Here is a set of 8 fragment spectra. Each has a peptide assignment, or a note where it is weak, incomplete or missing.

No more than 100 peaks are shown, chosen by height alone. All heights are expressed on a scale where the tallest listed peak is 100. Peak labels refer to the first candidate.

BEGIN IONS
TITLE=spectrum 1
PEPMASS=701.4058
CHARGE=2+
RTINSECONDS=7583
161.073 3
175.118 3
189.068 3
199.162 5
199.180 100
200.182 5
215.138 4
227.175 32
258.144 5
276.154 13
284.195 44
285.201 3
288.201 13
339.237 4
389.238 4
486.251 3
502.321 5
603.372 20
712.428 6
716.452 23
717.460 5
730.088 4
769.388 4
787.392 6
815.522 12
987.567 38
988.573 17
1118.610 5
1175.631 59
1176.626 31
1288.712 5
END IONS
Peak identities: no assignments
Hits: unknown

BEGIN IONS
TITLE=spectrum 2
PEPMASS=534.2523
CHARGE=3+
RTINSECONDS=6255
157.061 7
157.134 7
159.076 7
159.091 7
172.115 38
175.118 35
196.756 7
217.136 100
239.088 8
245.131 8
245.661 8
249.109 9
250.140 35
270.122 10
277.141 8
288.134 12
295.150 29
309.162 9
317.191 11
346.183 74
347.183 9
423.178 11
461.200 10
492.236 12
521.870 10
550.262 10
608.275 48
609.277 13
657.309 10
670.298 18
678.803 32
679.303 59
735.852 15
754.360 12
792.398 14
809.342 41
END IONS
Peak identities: 175.118 (y1 +R) | 346.183 (y3 +NG) | 608.275 (y5 +FD) | 792.398 (y7 +AL) | 550.262 (y10^2+ +AVD[Cation:Na]) | 678.803 (y12^2+ +QE) | 245.131 (b2 +ML) | 809.342 (b7) | 670.298 (y12-17^2+) | 217.136 (a2) | 347.183 (y3 M+1) | 609.277 (y5 M+1)
Hits: {"MLQEAVDALFDNGR and a sodium ion in place of a proton (+21.982 Da), position not fixed by the fragments": 0.40, "none of these": 0.60}

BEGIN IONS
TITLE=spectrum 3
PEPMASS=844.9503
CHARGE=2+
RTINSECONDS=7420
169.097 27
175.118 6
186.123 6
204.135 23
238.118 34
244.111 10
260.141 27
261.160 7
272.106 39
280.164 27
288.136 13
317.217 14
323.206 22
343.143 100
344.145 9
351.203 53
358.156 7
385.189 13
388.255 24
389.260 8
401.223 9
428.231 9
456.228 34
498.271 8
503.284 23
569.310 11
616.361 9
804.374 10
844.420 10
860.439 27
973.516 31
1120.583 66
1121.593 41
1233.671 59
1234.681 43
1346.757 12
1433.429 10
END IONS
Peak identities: 204.135 (y2 +GK) | 317.217 (y3 +L) | 388.255 (y4 +A) | 503.284 (y5 +D) | 616.361 (y6 +L) | 860.439 (y8 +DE) | 973.516 (y9 +I) | 1120.583 (y10 +F) | 1233.671 (y11 +I) | 1346.757 (y12 +I) | 169.097 (b2 +AP) | 343.143 (b3 +C[Propionamide]) | 456.228 (b4 +I) | 569.310 (b5 +I) | 186.123 (y2-18) | 428.231 (a4) | 244.111 (internal-PC[Propionamide]-28) | 260.141 (internal-C[Propionamide]I-28) | 261.160 (internal-IF) | 272.106 (internal-PC[Propionamide]) | 288.136 (internal-C[Propionamide]I) | 385.189 (internal-PC[Propionamide]I) | 401.223 (internal-C[Propionamide]II) | 498.271 (internal-PC[Propionamide]II) | 344.145 (b3 M+1) | 389.260 (y4 M+1) | 1121.593 (y10 M+1) | 1234.681 (y11 M+1)
Hits: {"APC[Propionamide]IIFIDELDALGK": 0.85, "none of these": 0.15}
Molecular formula: C77H125N17O23S | Intensity explained: 80% | Bond coverage: 11 of 14 | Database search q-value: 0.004 | Order taken from the database: A1-P2, D8-E9, G14-K15

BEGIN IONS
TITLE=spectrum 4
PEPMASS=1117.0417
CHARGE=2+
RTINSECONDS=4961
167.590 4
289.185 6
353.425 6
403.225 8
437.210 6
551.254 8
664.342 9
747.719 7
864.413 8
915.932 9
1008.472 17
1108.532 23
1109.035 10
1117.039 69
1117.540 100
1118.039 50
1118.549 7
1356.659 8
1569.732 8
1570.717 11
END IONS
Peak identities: 289.185 (y3 +AAK) | 403.225 (y4 +N) | 1569.732 (y14) | 437.210 (b4) | 551.254 (b5 +N) | 664.342 (b6 +I) | 1570.717 (b14) | 915.932 (b16^2+ +FI) | 1008.472 (b18^2+ +NA) | 1108.532 (precursor-17^2+) | 1117.039 (precursor^2+) | 1109.035 (precursor-17^2+ M+1) | 1117.540 (precursor^2+ M+1) | 1118.039 (precursor^2+ M+2) | 1118.549 (precursor^2+ M+3)
Hits: {"LGEHNIDVLEGNEQFINAAK with a sodium ion in place of a proton (+21.982 Da) (unlocalised)": 0.40, "none of these": 0.60}

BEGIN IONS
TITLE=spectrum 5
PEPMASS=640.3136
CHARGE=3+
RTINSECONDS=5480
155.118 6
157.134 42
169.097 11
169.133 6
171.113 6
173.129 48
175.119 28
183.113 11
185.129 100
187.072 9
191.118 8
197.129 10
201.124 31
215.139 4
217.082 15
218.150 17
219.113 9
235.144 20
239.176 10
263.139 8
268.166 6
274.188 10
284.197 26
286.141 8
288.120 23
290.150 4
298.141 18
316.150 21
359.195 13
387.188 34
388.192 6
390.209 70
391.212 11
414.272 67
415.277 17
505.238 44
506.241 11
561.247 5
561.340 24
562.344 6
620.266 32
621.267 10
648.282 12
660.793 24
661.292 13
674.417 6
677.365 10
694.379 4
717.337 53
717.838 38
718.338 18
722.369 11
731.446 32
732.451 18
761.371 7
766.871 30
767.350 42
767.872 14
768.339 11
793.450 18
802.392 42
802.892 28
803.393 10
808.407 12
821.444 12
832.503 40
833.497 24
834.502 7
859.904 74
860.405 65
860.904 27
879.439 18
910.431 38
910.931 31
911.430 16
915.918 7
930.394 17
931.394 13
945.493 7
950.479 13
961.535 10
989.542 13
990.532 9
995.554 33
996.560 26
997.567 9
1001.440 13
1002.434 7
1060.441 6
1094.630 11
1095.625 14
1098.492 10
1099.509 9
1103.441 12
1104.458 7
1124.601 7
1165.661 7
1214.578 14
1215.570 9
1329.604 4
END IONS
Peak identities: 175.119 (y1 +R) | 390.209 (y3 +SQ) | 505.238 (y4 +D) | 620.266 (y5 +D) | 930.394 (y7 +YF) | 1001.440 (y8 +A) | 1098.492 (y9 +P) | 859.904 (y15^2+) | 910.431 (y16^2+ +T) | 201.124 (b2 +VT) | 722.369 (b7) | 821.444 (b8 +V) | 989.542 (b10 +PA) | 183.113 (b2-18) | 173.129 (a2) | 694.379 (a7) | 961.535 (a10) | 268.166 (internal-VPA) | 391.212 (y3 M+1) | 506.241 (y4 M+1) | 621.267 (y5 M+1) | 860.405 (y15^2+ M+1) | 860.904 (y15^2+ M+2) | 910.931 (y16^2+ M+1) | 911.430 (y16^2+ M+2) | 931.394 (y7 M+1)
Hits: {"VTEAVVTVPAYFDDSQR and a sodium ion in place of a proton (+21.982 Da), position not fixed by the fragments": 0.90}
From protein: Chaperone protein DnaK (dnaK, D8PE01)

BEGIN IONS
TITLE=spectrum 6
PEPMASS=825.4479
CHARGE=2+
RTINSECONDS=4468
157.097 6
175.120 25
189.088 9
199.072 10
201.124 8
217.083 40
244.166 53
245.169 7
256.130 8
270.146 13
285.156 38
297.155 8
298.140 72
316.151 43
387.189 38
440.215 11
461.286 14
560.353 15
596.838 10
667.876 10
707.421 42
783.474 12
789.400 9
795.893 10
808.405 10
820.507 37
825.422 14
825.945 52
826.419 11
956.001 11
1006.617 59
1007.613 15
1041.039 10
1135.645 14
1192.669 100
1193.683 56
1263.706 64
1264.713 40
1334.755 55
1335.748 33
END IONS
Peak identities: no assignments
Hits: no confident match

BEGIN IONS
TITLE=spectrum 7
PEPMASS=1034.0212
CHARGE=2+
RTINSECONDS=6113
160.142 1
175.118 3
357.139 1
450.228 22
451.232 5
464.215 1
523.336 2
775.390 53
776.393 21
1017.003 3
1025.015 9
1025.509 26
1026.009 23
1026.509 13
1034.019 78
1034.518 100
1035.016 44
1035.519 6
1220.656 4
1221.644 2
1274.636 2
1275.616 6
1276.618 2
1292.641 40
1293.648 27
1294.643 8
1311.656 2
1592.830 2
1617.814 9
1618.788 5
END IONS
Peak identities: 175.118 (y1 +R) | 450.228 (y4 +STS) | 775.390 (y7 +PLD) | 1292.641 (b12) | 1617.814 (b15 +PLD) | 1274.636 (b12-18) | 1275.616 (b12-17) | 1025.015 (precursor-18^2+) | 1025.509 (precursor-17^2+) | 1034.019 (precursor^2+) | 451.232 (y4 M+1) | 776.393 (y7 M+1) | 1026.009 (precursor-17^2+ M+1) | 1026.509 (precursor-17^2+ M+2) | 1034.518 (precursor^2+ M+1) | 1035.016 (precursor^2+ M+2) | 1035.519 (precursor^2+ M+3) | 1276.618 (b12-17 M+1) | 1293.648 (b12 M+1) | 1294.643 (b12 M+2)
Hits: {"QLAELGIYPAVDPLDSTSR, carrying a sodium ion in place of a proton (+21.982 Da) at an undetermined site": 0.40, "none of these": 0.60}

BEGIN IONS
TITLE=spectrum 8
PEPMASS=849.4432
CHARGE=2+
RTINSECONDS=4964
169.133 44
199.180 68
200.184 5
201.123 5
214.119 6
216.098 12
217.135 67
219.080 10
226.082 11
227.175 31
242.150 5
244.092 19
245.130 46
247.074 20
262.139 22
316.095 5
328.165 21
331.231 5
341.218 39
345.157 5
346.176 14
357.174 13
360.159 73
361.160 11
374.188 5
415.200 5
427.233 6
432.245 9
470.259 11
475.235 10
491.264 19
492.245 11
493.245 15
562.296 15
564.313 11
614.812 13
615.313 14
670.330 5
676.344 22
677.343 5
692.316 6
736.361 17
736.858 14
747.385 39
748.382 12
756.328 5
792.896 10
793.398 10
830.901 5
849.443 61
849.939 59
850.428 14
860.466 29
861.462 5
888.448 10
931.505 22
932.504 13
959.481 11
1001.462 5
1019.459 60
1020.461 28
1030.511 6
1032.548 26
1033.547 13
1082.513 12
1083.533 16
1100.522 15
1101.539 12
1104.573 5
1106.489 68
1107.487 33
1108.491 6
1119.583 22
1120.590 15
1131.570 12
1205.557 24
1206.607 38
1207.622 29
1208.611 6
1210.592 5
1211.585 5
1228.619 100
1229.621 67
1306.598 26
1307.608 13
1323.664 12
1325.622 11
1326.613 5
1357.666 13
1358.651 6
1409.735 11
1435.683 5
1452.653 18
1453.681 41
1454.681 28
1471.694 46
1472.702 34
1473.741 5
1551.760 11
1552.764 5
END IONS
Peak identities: no assignments
Hits: no confident match

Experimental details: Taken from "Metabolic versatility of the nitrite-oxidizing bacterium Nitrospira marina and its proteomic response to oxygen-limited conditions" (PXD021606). Species: Nitrospira marina Nb-295. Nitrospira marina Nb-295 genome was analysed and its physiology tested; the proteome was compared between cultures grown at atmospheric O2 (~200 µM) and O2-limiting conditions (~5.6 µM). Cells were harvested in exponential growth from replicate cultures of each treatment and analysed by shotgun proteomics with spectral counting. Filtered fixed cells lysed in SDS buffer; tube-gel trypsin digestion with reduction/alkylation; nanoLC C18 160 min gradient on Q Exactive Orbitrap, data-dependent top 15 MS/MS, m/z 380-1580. The enzyme used for digestion was trypsin. Mass spectrometer: Q Exactive.